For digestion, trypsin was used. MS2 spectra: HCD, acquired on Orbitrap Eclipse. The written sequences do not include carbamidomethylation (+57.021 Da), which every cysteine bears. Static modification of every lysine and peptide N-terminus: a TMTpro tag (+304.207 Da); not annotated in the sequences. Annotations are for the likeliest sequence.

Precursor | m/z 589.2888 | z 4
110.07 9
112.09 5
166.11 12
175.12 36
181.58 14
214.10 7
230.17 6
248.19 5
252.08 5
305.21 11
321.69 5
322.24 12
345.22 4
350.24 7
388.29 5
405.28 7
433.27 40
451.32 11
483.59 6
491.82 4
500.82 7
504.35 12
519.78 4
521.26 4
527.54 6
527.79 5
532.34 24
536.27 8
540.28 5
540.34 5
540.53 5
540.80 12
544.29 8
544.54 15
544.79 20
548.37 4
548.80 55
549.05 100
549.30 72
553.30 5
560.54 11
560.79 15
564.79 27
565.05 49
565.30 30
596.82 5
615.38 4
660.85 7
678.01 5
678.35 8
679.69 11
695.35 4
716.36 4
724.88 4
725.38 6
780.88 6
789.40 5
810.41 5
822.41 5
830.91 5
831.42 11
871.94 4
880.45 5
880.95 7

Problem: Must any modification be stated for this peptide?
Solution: Yes, it is modified: oxidation on M3 and phosphorylation on S11.

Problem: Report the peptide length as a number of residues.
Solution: The peptide is 15 residues long.

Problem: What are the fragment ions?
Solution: y1 175.12, y2^2 166.11, b1 433.27, b2 532.34, y5-H3PO4^2 321.69, y9-H3PO4^2 596.82, y10-H3PO4^2 660.85, y11-H3PO4^2 724.88, y12-H3PO4^2 789.40, b3-CH4SO 615.38, a1 405.28, a2 504.35, precursor-H3PO4^4 564.79, imm. H 110.07, imm. R-NH3 112.09, cleaved tag 305.21, precursor-H3PO4^4 13C 565.05, precursor-H3PO4^4 13C2 565.30, y11-H3PO4^2 13C 725.38

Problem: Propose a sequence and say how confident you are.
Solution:
- QVM[Oxidation]EQQHRQES[Phospho]LERR (confidence 99%)

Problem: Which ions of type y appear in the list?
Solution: y1 and y2.